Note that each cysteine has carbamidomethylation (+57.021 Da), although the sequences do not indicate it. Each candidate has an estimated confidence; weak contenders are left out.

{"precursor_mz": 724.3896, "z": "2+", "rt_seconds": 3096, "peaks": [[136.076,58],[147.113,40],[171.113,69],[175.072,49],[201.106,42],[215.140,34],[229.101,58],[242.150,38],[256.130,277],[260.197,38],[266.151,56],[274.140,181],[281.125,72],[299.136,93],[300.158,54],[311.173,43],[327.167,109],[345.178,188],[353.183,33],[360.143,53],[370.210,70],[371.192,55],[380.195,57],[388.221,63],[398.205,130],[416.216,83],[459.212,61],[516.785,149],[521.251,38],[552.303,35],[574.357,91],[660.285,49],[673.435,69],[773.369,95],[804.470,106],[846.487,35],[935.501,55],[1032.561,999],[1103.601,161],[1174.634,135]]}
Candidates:
1. SSVAAPMMVSNILK (almost certain)
PTMs: none
Calculated monoisotopic mass: 1446.7575 Da
Bonds covered: 9 of 13
From protein: Mediator of RNA polymerase II transcription subunit 14 (MED14, O60244)
Protein positions: 1407-1420
Protein's organism: Homo sapiens
Measured neutral mass: 1446.765 Da
Labelled peaks:
y1: 147.113
int. VA: 171.113
b2: 175.072
int. PM-CO: 201.106
int. PM: 229.101
int. VAA: 242.150
b3-H2O: 256.130
y2: 260.197
b3: 274.140
b4-H2O: 327.167
b4: 345.178
int. PMM: 360.143
a5: 388.221
b5-H2O: 398.205
b5: 416.216
int. PMMV: 459.212
y9++: 516.785
y10++: 552.303
y5: 574.357
int. PMMVSN: 660.285
y7: 804.470
y8: 935.501
y9: 1032.561
y10: 1103.601
y11: 1174.634

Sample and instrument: Species: Homo sapiens. For these spectra the fragmentation method was HCD.